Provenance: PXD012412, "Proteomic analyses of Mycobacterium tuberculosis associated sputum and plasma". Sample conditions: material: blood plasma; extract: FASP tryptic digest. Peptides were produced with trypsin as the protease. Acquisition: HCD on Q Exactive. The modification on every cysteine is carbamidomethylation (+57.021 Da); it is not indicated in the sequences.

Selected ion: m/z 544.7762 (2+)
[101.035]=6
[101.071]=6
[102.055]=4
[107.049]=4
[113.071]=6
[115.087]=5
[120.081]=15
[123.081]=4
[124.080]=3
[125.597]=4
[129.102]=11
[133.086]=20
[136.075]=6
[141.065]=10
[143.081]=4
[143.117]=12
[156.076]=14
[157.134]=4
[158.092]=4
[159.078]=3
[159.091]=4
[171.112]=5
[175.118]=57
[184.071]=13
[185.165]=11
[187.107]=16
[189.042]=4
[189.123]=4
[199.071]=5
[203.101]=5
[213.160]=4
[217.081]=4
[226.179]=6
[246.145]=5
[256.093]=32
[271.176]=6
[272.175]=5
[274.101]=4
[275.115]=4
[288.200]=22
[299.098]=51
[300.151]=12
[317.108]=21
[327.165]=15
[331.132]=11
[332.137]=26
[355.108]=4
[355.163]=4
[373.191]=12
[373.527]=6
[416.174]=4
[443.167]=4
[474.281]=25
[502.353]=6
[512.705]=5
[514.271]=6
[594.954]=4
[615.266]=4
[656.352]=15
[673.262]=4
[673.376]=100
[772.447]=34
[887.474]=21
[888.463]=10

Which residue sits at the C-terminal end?
Arginine, R.

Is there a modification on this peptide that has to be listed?
Yes, carbamylation on the N-terminus.

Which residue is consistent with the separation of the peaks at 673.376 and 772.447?
The two peaks differ by 99.071; this matches valine (V), residue mass 99.068.

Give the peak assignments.
175.118,y1 +R
288.200,y2 +I
474.281,y3 +W
673.376,y5 +QA
772.447,y6 +V
887.474,y7 +D
101.035,b1 +[+43.0058]-G
317.108,b3 +TD
416.174,b4 +V
615.266,b6 +QA
158.092,y1-17
271.176,y2-17
656.352,y5-17
184.071,b2-18
299.098,b3-18
199.071,TD-18 internal
217.081,TD internal
101.071,immonium Q
159.091,immonium W

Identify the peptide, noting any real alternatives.
1. [+43.0058]-GTDVQAWIR (confidence 0.90)